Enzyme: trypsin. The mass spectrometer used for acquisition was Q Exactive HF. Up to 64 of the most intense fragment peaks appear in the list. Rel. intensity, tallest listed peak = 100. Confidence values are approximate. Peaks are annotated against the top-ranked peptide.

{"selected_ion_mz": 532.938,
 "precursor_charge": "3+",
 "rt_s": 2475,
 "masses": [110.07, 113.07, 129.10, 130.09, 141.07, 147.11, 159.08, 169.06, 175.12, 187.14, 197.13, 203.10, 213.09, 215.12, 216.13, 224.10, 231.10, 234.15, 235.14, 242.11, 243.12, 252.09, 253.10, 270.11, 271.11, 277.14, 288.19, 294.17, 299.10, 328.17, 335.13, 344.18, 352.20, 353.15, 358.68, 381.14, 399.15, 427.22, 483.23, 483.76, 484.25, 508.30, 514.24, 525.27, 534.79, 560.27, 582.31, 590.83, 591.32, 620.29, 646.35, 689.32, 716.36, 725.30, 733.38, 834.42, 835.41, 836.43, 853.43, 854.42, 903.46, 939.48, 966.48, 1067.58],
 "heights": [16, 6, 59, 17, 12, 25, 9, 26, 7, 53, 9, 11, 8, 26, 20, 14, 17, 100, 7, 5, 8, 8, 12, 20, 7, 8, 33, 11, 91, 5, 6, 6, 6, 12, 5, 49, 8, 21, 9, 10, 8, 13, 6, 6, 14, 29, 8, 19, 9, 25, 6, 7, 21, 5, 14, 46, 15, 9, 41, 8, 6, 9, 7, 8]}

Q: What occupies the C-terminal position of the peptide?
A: Lysine [K].

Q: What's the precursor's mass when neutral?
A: (m/z − 1.00728) × 3 = 1595.792 Da.

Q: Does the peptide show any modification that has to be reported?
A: None.

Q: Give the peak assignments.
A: 147.11: y1 +K, 234.15: y2 +S, 560.27: y5 +PND, 358.68: y6++ +R, 853.43: y7 +H, 427.22: y7++, 483.76: y8++ +L, 590.83: y10++ +IT, 129.10: y1-H2O, 130.09: y1-NH3, 216.13: y2-H2O, 835.41: y7-H2O, 525.27: y9-H2O++, 582.31: y10-NH3++, 646.35: y11-H2O++, 169.06: b2-H2O, 270.11: b3-H2O, 399.15: b4-H2O, 159.08: a2, 344.18: TEI internal, 352.20: TLH internal, 483.23: RPND internal, 508.30: TLHR internal, 110.07: immonium H

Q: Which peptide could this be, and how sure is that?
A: {"EGTEITLHRPNDSK": "confident"}

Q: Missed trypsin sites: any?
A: No.